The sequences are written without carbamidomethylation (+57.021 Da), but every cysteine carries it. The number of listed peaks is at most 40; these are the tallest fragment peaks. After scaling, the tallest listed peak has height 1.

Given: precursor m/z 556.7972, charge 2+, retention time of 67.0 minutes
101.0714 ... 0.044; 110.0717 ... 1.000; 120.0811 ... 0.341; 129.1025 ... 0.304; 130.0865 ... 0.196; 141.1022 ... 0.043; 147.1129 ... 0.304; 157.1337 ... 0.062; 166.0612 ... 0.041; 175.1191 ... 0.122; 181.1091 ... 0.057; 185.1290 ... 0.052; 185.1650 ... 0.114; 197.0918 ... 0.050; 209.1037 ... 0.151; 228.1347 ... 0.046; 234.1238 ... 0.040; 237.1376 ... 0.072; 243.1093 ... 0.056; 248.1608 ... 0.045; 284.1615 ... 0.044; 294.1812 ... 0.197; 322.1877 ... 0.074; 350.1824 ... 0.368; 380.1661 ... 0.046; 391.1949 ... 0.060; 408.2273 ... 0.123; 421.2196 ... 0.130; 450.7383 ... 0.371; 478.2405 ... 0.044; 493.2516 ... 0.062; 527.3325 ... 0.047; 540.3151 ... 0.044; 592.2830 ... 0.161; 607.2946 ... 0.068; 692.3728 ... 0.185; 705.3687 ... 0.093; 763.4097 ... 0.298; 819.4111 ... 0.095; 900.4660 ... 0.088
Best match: (ac)-AVHAGNINFK
Reliability: 0.99
Other contenders: n/a
Modified residues: acetylation on the N-terminus
Elemental formula: C50H77N15O14
Error: +2.2 ppm
Explained intensity: 84%
Bonds covered: 8 of 9
Protein: Catenin alpha-1 (CTNNA1, P35221)
Neutral mass: 1111.580 Da
Order not shown by the fragments: A1-V2
Fragment ions:
101.0714 ... 0.044 unknown; 110.0717 ... 1.000 immonium H; 120.0811 ... 0.341 immonium F; 129.1025 ... 0.304 y1-H2O; 130.0865 ... 0.196 y1-NH3; 141.1022 ... 0.043 unknown; 147.1129 ... 0.304 y1; 157.1337 ... 0.062 unknown; 166.0612 ... 0.041 unknown; 175.1191 ... 0.122 unknown; 181.1091 ... 0.057 HA-CO internal; 185.1290 ... 0.052 a2; 185.1650 ... 0.114 unknown; 197.0918 ... 0.050 unknown; 209.1037 ... 0.151 HA internal; 228.1347 ... 0.046 NI internal; 234.1238 ... 0.040 unknown; 237.1376 ... 0.072 unknown; 243.1093 ... 0.056 AGN internal; 248.1608 ... 0.045 unknown; 284.1615 ... 0.044 unknown; 294.1812 ... 0.197 y2; 322.1877 ... 0.074 a3; 350.1824 ... 0.368 b3; 380.1661 ... 0.046 HAGN internal; 391.1949 ... 0.060 y3-NH3; 408.2273 ... 0.123 y3; 421.2196 ... 0.130 b4; 450.7383 ... 0.371 y8²⁺; 478.2405 ... 0.044 b5; 493.2516 ... 0.062 unknown; 527.3325 ... 0.047 unknown; 540.3151 ... 0.044 unknown; 592.2830 ... 0.161 b6; 607.2946 ... 0.068 unknown; 692.3728 ... 0.185 y6; 705.3687 ... 0.093 b7; 763.4097 ... 0.298 y7; 819.4111 ... 0.095 b8; 900.4660 ... 0.088 y8

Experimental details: Species of origin: Homo sapiens. Sample details: method: Q Exactive, LC-MS/MS. Tandem mass spectra were obtained by HCD.